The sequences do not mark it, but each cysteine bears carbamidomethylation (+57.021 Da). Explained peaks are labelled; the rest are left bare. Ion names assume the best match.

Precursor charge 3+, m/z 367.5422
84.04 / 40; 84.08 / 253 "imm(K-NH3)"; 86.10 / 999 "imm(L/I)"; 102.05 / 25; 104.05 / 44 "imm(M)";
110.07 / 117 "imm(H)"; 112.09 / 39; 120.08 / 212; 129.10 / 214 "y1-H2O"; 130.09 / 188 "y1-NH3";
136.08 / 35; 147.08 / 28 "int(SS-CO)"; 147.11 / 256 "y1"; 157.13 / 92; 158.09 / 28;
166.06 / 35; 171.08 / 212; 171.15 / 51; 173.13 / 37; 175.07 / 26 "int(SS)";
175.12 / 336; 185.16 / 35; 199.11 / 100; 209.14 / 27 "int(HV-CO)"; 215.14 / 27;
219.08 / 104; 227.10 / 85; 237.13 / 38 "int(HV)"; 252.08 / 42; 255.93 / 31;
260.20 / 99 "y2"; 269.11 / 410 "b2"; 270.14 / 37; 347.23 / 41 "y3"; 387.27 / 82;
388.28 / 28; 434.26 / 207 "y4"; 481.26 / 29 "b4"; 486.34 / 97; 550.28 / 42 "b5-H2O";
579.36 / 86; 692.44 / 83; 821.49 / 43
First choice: MHVLSVSSLK
Chance of being right: 0.99
Elemental formula: C48H85N13O14S
Matched intensity: 60%
Bond coverage: 6 of 9
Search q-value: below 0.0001

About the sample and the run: Sample organism: Microbacterium sp. LEw-1055. The sample: strain: Viu22. Peptides were generated by digestion with trypsin. MS used: Q Exactive HF.